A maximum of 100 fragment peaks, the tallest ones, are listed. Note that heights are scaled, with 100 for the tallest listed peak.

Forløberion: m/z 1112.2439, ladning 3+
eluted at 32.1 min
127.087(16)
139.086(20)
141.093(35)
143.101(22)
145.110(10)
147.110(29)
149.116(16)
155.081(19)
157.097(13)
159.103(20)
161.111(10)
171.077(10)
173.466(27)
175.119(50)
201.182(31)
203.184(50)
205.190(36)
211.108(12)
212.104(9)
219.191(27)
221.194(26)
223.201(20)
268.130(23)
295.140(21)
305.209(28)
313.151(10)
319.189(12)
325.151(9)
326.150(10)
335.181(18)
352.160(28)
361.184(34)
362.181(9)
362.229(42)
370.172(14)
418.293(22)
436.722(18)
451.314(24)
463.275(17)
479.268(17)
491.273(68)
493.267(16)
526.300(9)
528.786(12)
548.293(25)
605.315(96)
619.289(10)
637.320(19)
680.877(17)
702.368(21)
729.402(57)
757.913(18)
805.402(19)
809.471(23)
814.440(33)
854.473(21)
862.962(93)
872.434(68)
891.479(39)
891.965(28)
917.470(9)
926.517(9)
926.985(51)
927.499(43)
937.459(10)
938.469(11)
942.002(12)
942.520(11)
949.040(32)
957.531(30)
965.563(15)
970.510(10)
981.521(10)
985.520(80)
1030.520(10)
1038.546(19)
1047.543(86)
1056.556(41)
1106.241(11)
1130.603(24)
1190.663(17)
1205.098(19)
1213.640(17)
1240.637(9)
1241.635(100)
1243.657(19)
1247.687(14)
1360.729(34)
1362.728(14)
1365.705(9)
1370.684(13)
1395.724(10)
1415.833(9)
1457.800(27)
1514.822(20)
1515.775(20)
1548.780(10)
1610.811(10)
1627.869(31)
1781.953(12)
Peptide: (itraq8)-GEGGPP(ox)GIAGQPGGTGPP(ox)GPP(ox)GP(ox)QGVK(itraq8)GER
P(correct): 0.70
Neutral mass: 3333.710 Da
Labelled peaks: 127.087 (int GP-CO), 155.081 (int GP), 157.097 (int GV), 171.077 (int P(ox)G), 175.119 (y1), 211.108 (int PP(ox)), 212.104 (int GGP), 268.130 (int GPP(ox)), 313.151 (int PGGT), 325.151 (int GGPP(ox)), 361.184 (y3), 362.229 (b1), 370.172 (int PGGTG), 463.275 (a2), 491.273 (b2), 548.293 (b3), 605.315 (b4), 680.877 (y10²⁺), 702.368 (b5), 729.402 (y11²⁺), 757.913 (y12²⁺), 814.440 (y13²⁺), 862.962 (y14²⁺), 872.434 (b7), 891.479 (y15²⁺), 942.002 (y16²⁺), 957.531 (a8), 970.510 (y17²⁺), 985.520 (b8), 1038.546 (b9-H2O), 1047.543 (y19²⁺), 1056.556 (b9), 1106.241 (precursor-H2O³⁺), 1190.663 (y8), 1213.640 (a11), 1241.635 (b11), 1247.687 (y9), 1360.729 (y10), 1365.705 (y26²⁺), 1395.724 (b13), 1457.800 (y11), 1514.822 (y12), 1610.811 (b16), 1627.869 (y13), 1781.953 (y15)

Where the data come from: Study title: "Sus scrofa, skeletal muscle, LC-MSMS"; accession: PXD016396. Species sampled: Sus scrofa domesticus. Recorded for this sample: run type: fraction series; strain: Duroc x Landrace x Large White crossbred; material: longissimus dorsi skeletal muscle; multiplexed diets: control (1.31% lysine), lysine deficiency (0.83% lysine), lysine rescue, pooled reference; fraction: 12. Proteins were subjected to digestion with trypsin. Which instrument and fragmentation? Orbitrap Fusion and HCD.